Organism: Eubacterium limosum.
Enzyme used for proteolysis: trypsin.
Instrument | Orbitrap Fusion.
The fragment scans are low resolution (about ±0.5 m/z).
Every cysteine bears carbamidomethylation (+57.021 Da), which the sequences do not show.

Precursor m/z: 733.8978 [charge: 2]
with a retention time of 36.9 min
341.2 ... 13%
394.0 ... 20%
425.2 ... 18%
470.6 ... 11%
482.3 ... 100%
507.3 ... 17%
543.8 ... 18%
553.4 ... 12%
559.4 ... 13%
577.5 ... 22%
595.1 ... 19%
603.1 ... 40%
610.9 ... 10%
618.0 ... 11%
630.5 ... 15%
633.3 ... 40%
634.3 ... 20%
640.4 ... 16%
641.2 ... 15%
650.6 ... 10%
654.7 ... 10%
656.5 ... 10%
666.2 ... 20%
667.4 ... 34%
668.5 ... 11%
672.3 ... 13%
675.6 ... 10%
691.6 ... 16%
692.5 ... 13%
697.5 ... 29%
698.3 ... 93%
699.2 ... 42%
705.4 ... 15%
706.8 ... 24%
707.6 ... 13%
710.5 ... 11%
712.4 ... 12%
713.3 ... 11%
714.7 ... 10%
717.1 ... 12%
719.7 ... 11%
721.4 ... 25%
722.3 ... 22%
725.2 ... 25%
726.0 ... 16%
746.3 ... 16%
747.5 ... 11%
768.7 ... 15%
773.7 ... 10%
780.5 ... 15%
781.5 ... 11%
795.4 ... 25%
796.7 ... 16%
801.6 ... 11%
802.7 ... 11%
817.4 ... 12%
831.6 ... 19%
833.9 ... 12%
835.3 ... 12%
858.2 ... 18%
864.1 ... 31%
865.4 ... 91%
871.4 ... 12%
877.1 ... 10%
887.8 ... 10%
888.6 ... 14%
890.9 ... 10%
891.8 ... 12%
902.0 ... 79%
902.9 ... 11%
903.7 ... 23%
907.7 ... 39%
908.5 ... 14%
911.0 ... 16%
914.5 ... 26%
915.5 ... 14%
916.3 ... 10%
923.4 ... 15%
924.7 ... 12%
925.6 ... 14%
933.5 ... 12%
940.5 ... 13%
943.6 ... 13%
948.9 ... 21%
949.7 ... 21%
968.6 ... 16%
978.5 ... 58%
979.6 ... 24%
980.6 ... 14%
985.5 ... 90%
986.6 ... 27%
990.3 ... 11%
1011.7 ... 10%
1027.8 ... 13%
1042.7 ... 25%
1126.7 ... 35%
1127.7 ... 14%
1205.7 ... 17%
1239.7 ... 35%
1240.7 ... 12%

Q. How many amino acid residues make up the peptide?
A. Peptide length = 13 residues.

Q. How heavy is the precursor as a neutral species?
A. The expression (m/z − 1.00728) × 2 evaluates to 1465.781 Da.

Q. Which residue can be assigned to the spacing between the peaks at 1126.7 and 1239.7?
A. The difference is 113.0, which corresponds to leucine or isoleucine (L/I), residue mass 113.1.

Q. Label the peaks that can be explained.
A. 482.3 y4; 985.5 b9; 1239.7 y11; 1126.7 y10; 986.6 b9 13C; 914.5 b8; 725.2 parent-H2O 2+; 1042.7 b10; 795.4 y7; 666.2 y6; 425.2 y3; 1205.7 b11; 968.6 b9-NH3; 915.5 b8 13C; 1127.7 y10 13C; 672.3 b6; 559.4 b5; 341.2 b3; 553.4 y5; 1240.7 y11 13C; 801.6 b7

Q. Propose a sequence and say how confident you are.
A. NILFALEIAGYDK (high, 99%)

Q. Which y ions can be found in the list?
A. y3, y4, y5, y6, y7, y10 and y11.

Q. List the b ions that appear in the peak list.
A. b3, b5, b6, b7, b8, b9, b10 and b11.

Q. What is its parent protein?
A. ABC transporter (B2M23_12510, A0AAC9QV92), residues 113 to 125 (other genes whose proteins hold it: 1).

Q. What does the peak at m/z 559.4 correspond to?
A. m/z 559.4: b5, the first 5 residues (NILFA), charge 1+.